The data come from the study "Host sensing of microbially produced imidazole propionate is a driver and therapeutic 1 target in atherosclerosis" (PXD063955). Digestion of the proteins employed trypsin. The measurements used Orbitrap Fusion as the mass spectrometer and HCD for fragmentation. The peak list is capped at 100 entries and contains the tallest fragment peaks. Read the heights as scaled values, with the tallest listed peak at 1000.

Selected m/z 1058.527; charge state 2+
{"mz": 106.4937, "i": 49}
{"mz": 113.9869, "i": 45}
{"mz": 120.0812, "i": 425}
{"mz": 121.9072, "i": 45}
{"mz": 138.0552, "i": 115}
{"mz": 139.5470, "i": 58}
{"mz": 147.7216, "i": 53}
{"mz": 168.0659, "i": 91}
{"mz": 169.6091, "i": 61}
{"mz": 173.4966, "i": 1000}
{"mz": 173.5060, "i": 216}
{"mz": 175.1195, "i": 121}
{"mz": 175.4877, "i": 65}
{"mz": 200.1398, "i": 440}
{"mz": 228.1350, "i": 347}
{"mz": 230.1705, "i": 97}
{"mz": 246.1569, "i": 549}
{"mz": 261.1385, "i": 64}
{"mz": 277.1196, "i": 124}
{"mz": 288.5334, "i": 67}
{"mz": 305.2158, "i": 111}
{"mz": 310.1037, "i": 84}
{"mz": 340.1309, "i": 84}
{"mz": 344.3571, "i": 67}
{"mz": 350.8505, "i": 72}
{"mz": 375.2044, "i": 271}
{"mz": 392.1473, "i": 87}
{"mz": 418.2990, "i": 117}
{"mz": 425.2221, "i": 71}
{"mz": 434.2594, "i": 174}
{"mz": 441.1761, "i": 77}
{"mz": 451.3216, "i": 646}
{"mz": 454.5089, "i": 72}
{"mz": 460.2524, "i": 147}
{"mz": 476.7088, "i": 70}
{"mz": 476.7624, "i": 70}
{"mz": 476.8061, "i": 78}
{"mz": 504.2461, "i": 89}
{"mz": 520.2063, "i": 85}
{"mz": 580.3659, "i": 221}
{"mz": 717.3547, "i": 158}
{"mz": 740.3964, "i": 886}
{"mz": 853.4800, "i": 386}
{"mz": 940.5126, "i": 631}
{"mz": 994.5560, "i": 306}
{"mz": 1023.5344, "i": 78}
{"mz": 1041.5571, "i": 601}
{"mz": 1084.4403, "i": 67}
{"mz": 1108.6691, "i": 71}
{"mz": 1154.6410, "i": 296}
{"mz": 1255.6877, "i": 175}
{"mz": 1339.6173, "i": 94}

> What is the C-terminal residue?
K = lysine.

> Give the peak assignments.
120.0812 = imm. F; 200.1398 = a2; 228.1350 = b2; 277.1196 = internal FE; 305.2158 = cleaved tag; 375.2044 = b3; 392.1473 = internal FED; 451.3216 = y1; 504.2461 = b4; 520.2063 = internal FEDQ; 580.3659 = y2; 740.3964 = y3; 853.4800 = y4; 940.5126 = y5; 1041.5571 = y6; 1154.6410 = y7; 1255.6877 = y8

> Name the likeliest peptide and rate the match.
NLFEDQNTLTSIC[Carbamidomethyl]EK[TMTpro]
Confidence in the match: almost certain

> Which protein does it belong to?
Exportin-2 (Cse1l, Q9ERK4), residues 332 to 346.